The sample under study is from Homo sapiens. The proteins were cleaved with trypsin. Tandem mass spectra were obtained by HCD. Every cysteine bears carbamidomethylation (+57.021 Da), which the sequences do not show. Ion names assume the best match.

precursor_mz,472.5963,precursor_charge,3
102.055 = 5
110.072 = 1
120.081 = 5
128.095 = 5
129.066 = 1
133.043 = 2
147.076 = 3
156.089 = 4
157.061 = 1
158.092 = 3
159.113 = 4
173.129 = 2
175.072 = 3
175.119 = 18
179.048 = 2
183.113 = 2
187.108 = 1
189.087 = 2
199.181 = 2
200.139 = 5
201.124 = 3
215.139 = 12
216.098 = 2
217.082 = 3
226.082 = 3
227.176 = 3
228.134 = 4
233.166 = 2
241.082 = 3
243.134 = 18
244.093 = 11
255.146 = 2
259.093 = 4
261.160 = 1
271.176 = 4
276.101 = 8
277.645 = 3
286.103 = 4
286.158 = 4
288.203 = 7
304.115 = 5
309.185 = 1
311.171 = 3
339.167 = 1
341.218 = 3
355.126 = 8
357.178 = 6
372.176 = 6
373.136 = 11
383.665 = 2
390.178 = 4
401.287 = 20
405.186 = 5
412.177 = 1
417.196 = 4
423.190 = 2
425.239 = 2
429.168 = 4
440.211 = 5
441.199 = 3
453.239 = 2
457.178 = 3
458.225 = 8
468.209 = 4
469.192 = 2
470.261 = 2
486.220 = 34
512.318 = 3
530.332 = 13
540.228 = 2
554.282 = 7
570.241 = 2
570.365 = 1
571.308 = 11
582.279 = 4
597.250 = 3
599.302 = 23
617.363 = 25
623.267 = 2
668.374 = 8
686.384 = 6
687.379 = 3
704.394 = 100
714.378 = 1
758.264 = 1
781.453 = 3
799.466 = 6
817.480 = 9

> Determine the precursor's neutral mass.
1414.767 Da. Working: subtract the proton mass 1.00728 from the m/z, then multiply by 3.

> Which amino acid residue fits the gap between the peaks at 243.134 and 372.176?
The gap amounts to 129.042; the matching residue is glutamate (E) at residue mass 129.043.

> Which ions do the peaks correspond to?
[(175.12, "y1+"), (288.20, "y2+"), (401.29, "y3+"), (530.33, "y4+"), (617.36, "y5+"), (309.19, "y5++"), (704.39, "y6+"), (817.48, "y7+"), (243.13, "b2+"), (372.18, "b3+"), (486.22, "b4+"), (599.30, "b5+"), (158.09, "y1-NH3+"), (271.18, "y2-NH3+"), (512.32, "y4-H2O+"), (686.38, "y6-H2O+"), (799.47, "y7-H2O+"), (468.21, "b4-H2O+"), (469.19, "b4-NH3+"), (582.28, "b5-NH3+"), (215.14, "a2+"), (458.23, "a4+"), (571.31, "a5+"), (147.08, "internal SS-CO"), (157.06, "internal SS-H2O"), (173.13, "internal LS-CO"), (175.07, "internal SS"), (183.11, "internal LS-H2O"), (189.09, "internal SE-CO"), (199.18, "internal IL-CO"), (200.14, "internal NI-CO"), (201.12, "internal LS"), (216.10, "internal EN-CO"), (217.08, "internal SE"), (226.08, "internal EN-H2O"), (227.18, "internal IL"), (228.13, "internal NI"), (241.08, "internal EE-H2O"), (244.09, "internal EN"), (259.09, "internal EE"), (286.10, "internal SSE-H2O"), (304.12, "internal SSE"), (339.17, "internal ENI-H2O"), (341.22, "internal NIL"), (355.13, "internal EEN-H2O"), (357.18, "internal ENI"), (373.14, "internal EEN"), (417.20, "internal LSSE"), (470.26, "internal ENIL"), (102.06, "imm(E)")]

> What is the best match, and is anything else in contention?
IEENILSSELLR
Probability correct: 99%

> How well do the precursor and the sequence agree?
We calculate m/z 472.5962, so the error is +0.2 ppm.

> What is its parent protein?
Desmoglein-3 (DSG3, P32926), residues 276 to 287.